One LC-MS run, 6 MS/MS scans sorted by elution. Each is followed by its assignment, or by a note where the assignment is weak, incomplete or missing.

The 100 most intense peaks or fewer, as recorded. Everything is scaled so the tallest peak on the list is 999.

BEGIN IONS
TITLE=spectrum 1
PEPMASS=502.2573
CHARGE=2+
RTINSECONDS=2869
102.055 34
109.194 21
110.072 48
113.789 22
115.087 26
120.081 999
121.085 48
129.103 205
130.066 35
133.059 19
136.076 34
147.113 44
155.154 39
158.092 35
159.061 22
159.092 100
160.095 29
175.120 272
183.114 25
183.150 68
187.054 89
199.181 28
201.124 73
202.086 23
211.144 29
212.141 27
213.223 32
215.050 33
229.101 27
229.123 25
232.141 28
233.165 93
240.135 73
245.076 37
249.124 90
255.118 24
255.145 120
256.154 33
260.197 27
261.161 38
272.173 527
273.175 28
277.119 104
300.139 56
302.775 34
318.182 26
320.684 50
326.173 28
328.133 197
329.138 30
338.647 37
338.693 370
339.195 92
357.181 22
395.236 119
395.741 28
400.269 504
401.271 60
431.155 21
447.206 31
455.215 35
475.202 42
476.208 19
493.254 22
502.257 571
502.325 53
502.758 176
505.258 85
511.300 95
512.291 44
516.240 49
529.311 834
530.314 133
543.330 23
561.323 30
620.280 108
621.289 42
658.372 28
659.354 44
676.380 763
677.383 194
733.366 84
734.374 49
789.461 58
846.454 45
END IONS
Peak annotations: 175.120 is y1 +R | 272.173 is y2 +P | 400.269 is y3 +K | 529.311 is y4 +E | 676.380 is y5 +F | 338.693 is y5^2 | 789.461 is y6 +L | 395.236 is y6^2 | 215.050 is b2 +C[Pyro-carbamidomethyl]A | 328.133 is b3 +L | 475.202 is b4 +F | 158.092 is y1-NH3 | 255.145 is y2-NH3 | 511.300 is y4-H2O | 256.154 is y4-H2O^2 | 658.372 is y5-H2O | 659.354 is y5-NH3 | 187.054 is a2 | 300.139 is a3 | 447.206 is a4 | 493.254 is precursor-H2O^2 | 502.257 is precursor^2 | 233.165 is int LF-CO | 249.124 is int FE-CO | 261.161 is int LF | 277.119 is int FE | 102.055 is imm E | 120.081 is imm F | 121.085 is imm F isotope | 273.175 is y2 isotope | 329.138 is b3 isotope | 339.195 is y5^2 isotope | 395.741 is y6^2 isotope | 401.271 is y3 isotope | 476.208 is b4 isotope | 502.758 is precursor^2 isotope | 530.314 is y4 isotope | 677.383 is y5 isotope
First choice: C[Pyro-carbamidomethyl]ALFEKPR (moderate)

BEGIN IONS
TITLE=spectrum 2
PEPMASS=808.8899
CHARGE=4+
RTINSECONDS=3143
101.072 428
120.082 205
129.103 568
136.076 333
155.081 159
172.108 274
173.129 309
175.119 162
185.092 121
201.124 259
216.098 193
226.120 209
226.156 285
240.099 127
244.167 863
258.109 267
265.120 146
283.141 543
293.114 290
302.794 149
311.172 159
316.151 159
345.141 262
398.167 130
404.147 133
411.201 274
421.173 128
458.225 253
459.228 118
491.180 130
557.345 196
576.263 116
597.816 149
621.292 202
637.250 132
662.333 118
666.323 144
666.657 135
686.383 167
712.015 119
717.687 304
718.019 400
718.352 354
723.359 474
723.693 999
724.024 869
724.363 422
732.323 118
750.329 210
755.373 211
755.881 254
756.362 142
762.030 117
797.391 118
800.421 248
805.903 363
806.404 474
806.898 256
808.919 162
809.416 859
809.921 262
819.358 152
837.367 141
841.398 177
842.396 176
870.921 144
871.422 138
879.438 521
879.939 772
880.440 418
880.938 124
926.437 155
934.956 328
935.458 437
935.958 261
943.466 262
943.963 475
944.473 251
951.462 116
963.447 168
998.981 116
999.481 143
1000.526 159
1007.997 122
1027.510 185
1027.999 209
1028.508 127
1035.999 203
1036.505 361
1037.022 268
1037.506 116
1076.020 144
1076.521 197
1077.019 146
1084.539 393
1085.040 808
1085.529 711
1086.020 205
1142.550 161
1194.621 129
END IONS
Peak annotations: 244.167 is y2 +PK | 557.345 is y5 +ANK | 686.383 is y6 +E | 1194.621 is y10 | 597.816 is y10^2 | 662.333 is y11^2 +E | 755.373 is y12^2 +W | 805.903 is y13^2 +T | 879.438 is y14^2 +F | 943.466 is y15^2 +Q | 1035.999 is y17^2 +GQ | 1084.539 is y18^2 +P | 723.359 is y18^3 | 201.124 is b2 +LS | 458.225 is b4 +QE | 621.292 is b5 +Y | 750.329 is b6 +E | 837.367 is b7 +S | 129.103 is y1-H2O | 226.156 is y2-H2O | 797.391 is y13-NH3^2 | 870.921 is y14-NH3^2 | 934.956 is y15-NH3^2 | 998.981 is y16-NH3^2 | 1076.020 is y18-NH3^2 | 311.172 is b3-H2O | 732.323 is b6-H2O | 819.358 is b7-H2O | 173.129 is a2 | 283.141 is int PGQ | 316.151 is int SID | 345.141 is int SQE | 398.167 is int DPGQ | 411.201 is int PGQQ | 421.173 is int QEY | 101.072 is imm Q | 120.082 is imm F | 136.076 is imm Y | 459.228 is b4 isotope | 723.693 is y18^3 isotope | 724.024 is y18^3 2nd isotope | 724.363 is y18^3 3rd isotope | 755.881 is y12^2 isotope | 806.404 is y13^2 isotope | 806.898 is y13^2 2nd isotope | 871.422 is y14-NH3^2 isotope | 879.939 is y14^2 isotope | 880.440 is y14^2 2nd isotope | 880.938 is y14^2 3rd isotope | 935.458 is y15-NH3^2 isotope | 935.958 is y15-NH3^2 2nd isotope | 943.963 is y15^2 isotope | 999.481 is y16-NH3^2 isotope | 1036.505 is y17^2 isotope | 1076.521 is y18-NH3^2 isotope | 1077.019 is y18-NH3^2 2nd isotope | 1085.040 is y18^2 isotope
First choice: LSQEYESIDPGQQFTWEH[Carbamidomethyl]SNLEANKPK (moderate)

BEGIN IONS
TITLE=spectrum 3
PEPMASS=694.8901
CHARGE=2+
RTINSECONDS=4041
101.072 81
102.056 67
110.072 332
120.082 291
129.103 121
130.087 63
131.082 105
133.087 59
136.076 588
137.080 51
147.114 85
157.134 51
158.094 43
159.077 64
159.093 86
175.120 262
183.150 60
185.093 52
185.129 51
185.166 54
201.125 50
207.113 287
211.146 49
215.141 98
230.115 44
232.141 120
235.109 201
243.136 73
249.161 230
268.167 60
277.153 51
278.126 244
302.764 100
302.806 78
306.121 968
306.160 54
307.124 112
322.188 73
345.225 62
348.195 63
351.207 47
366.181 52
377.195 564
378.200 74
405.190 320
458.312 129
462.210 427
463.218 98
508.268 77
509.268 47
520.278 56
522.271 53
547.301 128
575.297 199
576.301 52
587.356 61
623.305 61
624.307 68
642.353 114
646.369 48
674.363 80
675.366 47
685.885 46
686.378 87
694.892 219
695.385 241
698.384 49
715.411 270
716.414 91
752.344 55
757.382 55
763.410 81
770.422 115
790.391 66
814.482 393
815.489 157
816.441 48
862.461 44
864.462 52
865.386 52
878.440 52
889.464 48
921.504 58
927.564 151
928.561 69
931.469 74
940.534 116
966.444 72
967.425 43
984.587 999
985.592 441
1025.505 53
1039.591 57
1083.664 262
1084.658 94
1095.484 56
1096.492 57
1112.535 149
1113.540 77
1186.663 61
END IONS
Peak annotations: 175.120 is y1 +R | 232.141 is y2 +G | 345.225 is y3 +L | 458.312 is y4 +L | 587.356 is y5 +E | 715.411 is y6 +Q | 814.482 is y7 +V | 927.564 is y8 +L | 984.587 is y9 +G | 1083.664 is y10 +V | 306.121 is b3 +[Glu->pyro-Glu]-EGH | 405.190 is b4 +V | 462.210 is b5 +G | 575.297 is b6 +L | 674.363 is b7 +V | 931.469 is b9 +QE | 158.094 is y1-NH3 | 698.384 is y6-NH3 | 278.126 is a3 | 377.195 is a4 | 547.301 is a6 | 646.369 is a7 | 685.885 is precursor-H2O^2 | 686.378 is precursor-NH3^2 | 694.892 is precursor^2 | 215.141 is int EL-CO | 243.136 is int EL | 101.072 is imm Q | 102.056 is imm E | 110.072 is imm H | 307.124 is b3 isotope | 378.200 is a4 isotope | 463.218 is b5 isotope | 576.301 is b6 isotope | 675.366 is b7 isotope | 716.414 is y6 isotope | 815.489 is y7 isotope | 928.561 is y8 isotope | 985.592 is y9 isotope | 1084.658 is y10 isotope
First choice: [Glu->pyro-Glu]-EGHVGLVQELLGR (moderate)

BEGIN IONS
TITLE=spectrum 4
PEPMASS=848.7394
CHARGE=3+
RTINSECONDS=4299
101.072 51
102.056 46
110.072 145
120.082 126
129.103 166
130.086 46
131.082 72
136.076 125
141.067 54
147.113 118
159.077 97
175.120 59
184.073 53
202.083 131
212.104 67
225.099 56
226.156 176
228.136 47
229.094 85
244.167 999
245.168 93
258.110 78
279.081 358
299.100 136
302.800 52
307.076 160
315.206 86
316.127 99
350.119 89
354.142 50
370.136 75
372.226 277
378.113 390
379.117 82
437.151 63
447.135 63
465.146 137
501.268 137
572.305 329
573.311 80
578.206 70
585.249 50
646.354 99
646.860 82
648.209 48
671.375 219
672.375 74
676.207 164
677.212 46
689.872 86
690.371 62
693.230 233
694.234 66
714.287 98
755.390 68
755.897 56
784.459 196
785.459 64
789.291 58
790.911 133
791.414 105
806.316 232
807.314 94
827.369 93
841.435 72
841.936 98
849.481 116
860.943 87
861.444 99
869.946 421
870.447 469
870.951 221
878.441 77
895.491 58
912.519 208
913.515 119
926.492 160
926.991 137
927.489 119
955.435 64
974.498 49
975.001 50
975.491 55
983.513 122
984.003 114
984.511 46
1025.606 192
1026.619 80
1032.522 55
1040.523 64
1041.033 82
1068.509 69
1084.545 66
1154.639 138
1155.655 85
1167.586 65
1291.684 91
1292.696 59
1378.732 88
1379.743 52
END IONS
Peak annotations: 147.113 is y1 +K | 244.167 is y2 +P | 315.206 is y3 +A | 372.226 is y4 +G | 501.268 is y5 +E | 572.305 is y6 +A | 671.375 is y7 +V | 784.459 is y8 +L | 912.519 is y9 +Q | 1025.606 is y10 +I | 1154.639 is y11 +E | 646.354 is y12^2 +H | 1378.732 is y13 +S | 689.872 is y13^2 | 755.390 is y14^2 +M | 790.911 is y15^2 +A | 841.435 is y16^2 +T | 869.946 is y17^2 +G | 926.492 is y18^2 +L | 983.513 is y19^2 +N | 1040.523 is y20^2 +N | 307.076 is b2 +C[Pyro-carbamidomethyl]Y | 378.113 is b3 +A | 465.146 is b4 +S | 693.230 is b6 +NN | 806.316 is b7 +L | 129.103 is y1-H2O | 130.086 is y1-NH3 | 226.156 is y2-H2O | 895.491 is y9-NH3 | 860.943 is y17-H2O^2 | 974.498 is y19-H2O^2 | 447.135 is b4-H2O | 676.207 is b6-NH3 | 789.291 is b7-NH3 | 279.081 is a2 | 350.119 is a3 | 437.151 is a4 | 131.082 is int AS-CO | 141.067 is int AS-H2O | 159.077 is int AS | 184.073 is int SN-H2O | 202.083 is int SN | 225.099 is int SH | 228.136 is int NL | 229.094 is int NN | 258.110 is int AEG | 316.127 is int SNN | 354.142 is int SHE | 101.072 is imm Q | 102.056 is imm E | 110.072 is imm H | 136.076 is imm Y | 245.168 is y2 isotope | 379.117 is b3 isotope | 573.311 is y6 isotope | 646.860 is y12^2 isotope | 672.375 is y7 isotope | 677.212 is b6-NH3 isotope | 690.371 is y13^2 isotope | 694.234 is b6 isotope | 755.897 is y14^2 isotope | 785.459 is y8 isotope | 791.414 is y15^2 isotope | 807.314 is b7 isotope | 841.936 is y16^2 isotope | 861.444 is y17-H2O^2 isotope | 870.447 is y17^2 isotope | 870.951 is y17^2 2nd isotope | 913.515 is y9 isotope | 926.991 is y18^2 isotope | 927.489 is y18^2 2nd isotope | 975.001 is y19-H2O^2 isotope | 1041.033 is y20^2 isotope | 1379.743 is y13 isotope
First choice: C[Pyro-carbamidomethyl]YASNNLGTAMSHEIQLVAEGAPK (moderate)

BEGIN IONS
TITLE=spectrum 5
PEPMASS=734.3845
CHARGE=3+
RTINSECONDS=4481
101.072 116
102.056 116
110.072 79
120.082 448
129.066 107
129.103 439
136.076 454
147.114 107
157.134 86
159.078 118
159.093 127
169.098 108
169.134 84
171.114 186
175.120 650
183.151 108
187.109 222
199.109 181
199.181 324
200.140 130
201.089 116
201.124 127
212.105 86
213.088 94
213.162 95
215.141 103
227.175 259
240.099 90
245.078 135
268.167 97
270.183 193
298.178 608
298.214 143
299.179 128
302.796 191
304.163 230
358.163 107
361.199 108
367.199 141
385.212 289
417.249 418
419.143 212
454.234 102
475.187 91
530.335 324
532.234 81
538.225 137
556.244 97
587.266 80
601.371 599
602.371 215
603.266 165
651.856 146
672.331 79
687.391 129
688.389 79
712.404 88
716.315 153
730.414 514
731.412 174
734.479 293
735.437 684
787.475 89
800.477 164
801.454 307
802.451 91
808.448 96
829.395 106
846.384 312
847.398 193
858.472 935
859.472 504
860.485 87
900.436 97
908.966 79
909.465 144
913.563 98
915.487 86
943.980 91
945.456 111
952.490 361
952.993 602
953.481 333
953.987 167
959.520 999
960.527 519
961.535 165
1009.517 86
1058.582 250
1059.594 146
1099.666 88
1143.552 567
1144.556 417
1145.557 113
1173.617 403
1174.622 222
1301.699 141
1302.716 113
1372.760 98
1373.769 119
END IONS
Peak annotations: 175.120 is y1 +R | 304.163 is y2 +E | 417.249 is y3 +L | 530.335 is y4 +L | 601.371 is y5 +A | 730.414 is y6 +E | 801.454 is y7 +A | 858.472 is y8 +G | 959.520 is y9 +T | 1058.582 is y10 +V | 1173.617 is y11 +D | 1301.699 is y12 +K | 1372.760 is y13 +A | 908.966 is y17^2 | 952.490 is y18^2 +S | 199.109 is b2 +[Formyl]-GL | 298.178 is b3 +V | 385.212 is b4 +S | 587.266 is b6 +SD | 716.315 is b7 +E | 829.395 is b8 +L | 900.436 is b9 +A | 1143.552 is b11 +KD | 672.331 is b13^2 +VT | 712.404 is y6-H2O | 943.980 is y18-NH3^2 | 367.199 is b4-H2O | 454.234 is b5-H2O | 171.114 is a2 | 270.183 is a3 | 101.072 is int GA-CO | 129.066 is int GA | 159.078 is int TG | 169.098 is int VS-H2O | 187.109 is int VS | 199.181 is int LL-CO | 200.140 is int AK | 201.089 is int AE | 201.124 is int VT | 213.162 is int LV | 227.175 is int LL | 245.078 is int DE | 298.214 is int ALL | 358.163 is int DEL | 419.143 is int SSDE | 102.056 is imm E | 299.179 is b3 isotope | 602.371 is y5 isotope | 731.412 is y6 isotope | 802.451 is y7 isotope | 859.472 is y8 isotope | 909.465 is y17^2 isotope | 952.993 is y18^2 isotope | 960.527 is y9 isotope | 961.535 is y9 2nd isotope | 1059.594 is y10 isotope | 1144.556 is b11 isotope | 1145.557 is b11 2nd isotope | 1174.622 is y11 isotope | 1373.769 is y13 isotope
First choice: [Formyl]-GLVSSDELAKDVTGAEALLER (strong)
Calculated mass: 2200.1223 Da; Intensity explained: 70%

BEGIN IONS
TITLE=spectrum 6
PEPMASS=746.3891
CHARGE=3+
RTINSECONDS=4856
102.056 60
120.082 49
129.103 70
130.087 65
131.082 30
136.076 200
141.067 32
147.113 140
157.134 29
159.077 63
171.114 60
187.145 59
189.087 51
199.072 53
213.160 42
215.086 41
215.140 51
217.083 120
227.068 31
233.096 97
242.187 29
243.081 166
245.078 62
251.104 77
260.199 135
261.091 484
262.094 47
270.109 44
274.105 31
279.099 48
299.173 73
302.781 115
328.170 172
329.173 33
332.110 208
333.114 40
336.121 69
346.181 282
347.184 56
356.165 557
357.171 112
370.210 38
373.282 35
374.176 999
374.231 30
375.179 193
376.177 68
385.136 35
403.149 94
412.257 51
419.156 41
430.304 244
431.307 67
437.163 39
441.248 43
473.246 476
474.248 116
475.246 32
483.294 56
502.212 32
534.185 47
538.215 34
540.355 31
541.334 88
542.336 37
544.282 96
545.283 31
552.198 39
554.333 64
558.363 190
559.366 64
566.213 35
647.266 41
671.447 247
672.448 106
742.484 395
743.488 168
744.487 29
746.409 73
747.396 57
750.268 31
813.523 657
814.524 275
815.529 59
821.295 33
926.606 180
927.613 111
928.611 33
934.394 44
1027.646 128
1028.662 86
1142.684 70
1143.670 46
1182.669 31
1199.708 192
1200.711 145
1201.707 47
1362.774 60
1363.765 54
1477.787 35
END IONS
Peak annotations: 147.113 is y1 +K | 260.199 is y2 +L | 373.282 is y3 +L | 187.145 is y3^2 | 430.304 is y4 +G | 558.363 is y5 +Q | 671.447 is y6 +I | 742.484 is y7 +A | 813.523 is y8 +A | 926.606 is y9 +L | 1027.646 is y10 +T | 1142.684 is y11 +D | 1199.708 is y12 +G | 1362.774 is y13 +Y | 1477.787 is y14 +D | 261.091 is b2 +[Formyl]-MT | 374.176 is b3 +L | 473.246 is b4 +V | 544.282 is b5 +A | 129.103 is y1-H2O | 130.087 is y1-NH3 | 242.187 is y2-H2O | 541.334 is y5-NH3 | 1182.669 is y12-NH3 | 243.081 is b2-H2O | 356.165 is b3-H2O | 233.096 is a2 | 346.181 is a3 | 131.082 is int AS-CO | 141.067 is int AS-H2O | 159.077 is int AS | 171.114 is int VA | 189.087 is int SE-CO | 199.072 is int SE-H2O | 213.160 is int LV | 215.140 is int TL | 217.083 is int SE | 227.068 is int ED-H2O | 245.078 is int ED | 251.104 is int DY-CO | 274.105 is int GDT | 279.099 is int DY | 299.173 is int IQG | 332.110 is int SED | 336.121 is int DYG | 370.210 is int AIQG | 403.149 is int ASED | 412.257 is int IQGL | 102.056 is imm E | 136.076 is imm Y | 262.094 is b2 isotope | 333.114 is int SED isotope | 347.184 is a3 isotope | 357.171 is b3-H2O isotope | 375.179 is b3 isotope | 431.307 is y4 isotope | 474.248 is b4 isotope | 475.246 is b4 2nd isotope | 542.336 is y5-NH3 isotope | 545.283 is b5 isotope | 559.366 is y5 isotope | 672.448 is y6 isotope | 743.488 is y7 isotope | 744.487 is y7 2nd isotope | 814.524 is y8 isotope | 815.529 is y8 2nd isotope | 927.613 is y9 isotope | 928.611 is y9 2nd isotope | 1200.711 is y12 isotope | 1201.707 is y12 2nd isotope
First choice: [Formyl]-MTLVASEDYGDTLAAIQGLLK (strong)
Calculated mass: 2236.1297 Da; Intensity explained: 86%

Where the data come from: Species in the dataset: Mus musculus and Rattus norvegicus. The enzyme used for digestion was trypsin. The fragmentation method was HCD.